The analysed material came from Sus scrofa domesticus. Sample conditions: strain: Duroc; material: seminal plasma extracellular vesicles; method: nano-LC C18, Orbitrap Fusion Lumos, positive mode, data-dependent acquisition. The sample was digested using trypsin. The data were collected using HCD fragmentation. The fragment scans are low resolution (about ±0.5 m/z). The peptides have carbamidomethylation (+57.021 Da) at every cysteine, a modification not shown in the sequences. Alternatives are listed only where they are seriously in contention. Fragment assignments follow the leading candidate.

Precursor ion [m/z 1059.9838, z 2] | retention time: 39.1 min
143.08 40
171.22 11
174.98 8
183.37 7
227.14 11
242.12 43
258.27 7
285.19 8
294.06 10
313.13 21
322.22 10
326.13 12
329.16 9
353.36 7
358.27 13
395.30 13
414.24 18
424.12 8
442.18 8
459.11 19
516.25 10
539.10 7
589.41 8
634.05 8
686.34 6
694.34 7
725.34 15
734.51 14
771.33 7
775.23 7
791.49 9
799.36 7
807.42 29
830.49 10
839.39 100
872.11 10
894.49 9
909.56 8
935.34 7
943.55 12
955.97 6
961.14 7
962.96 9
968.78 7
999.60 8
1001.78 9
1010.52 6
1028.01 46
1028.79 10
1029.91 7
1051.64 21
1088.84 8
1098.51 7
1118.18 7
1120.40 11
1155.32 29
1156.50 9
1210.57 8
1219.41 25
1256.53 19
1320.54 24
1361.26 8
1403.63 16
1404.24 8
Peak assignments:
m/z 322.22: y(2) +RM(ox)
m/z 459.11: y(3) +H
m/z 725.34: y(5) +HE
m/z 839.39: y(6) +N
m/z 999.60: y(7) +C
m/z 1219.41: y(9) +GY
m/z 1320.54: y(10) +T
m/z 734.51: y(11)(2+) +F
m/z 171.22: b(2) +GI
m/z 242.12: b(3) +A
m/z 313.13: b(4) +A
m/z 442.18: b(5) +E
m/z 539.10: b(6) +P
m/z 799.36: b(8) +LF
m/z 1120.40: b(11) +TGY
m/z 424.12: b(5)-H2O
m/z 143.08: a(2)
m/z 285.19: a(4)
m/z 414.24: a(5)
m/z 771.33: a(8)
Putative peptide: GIAAEPLFTGYCNHEHRM(ox) - near certain
Molecular formula: C91H135N27O28S2 | Error: +5.6 ppm | Protein: Beta-hexosaminidase subunit beta (HEXB, Q29548) | Order not shown by the fragments: G1-I2, G10-Y11, H14-E15, R17-M18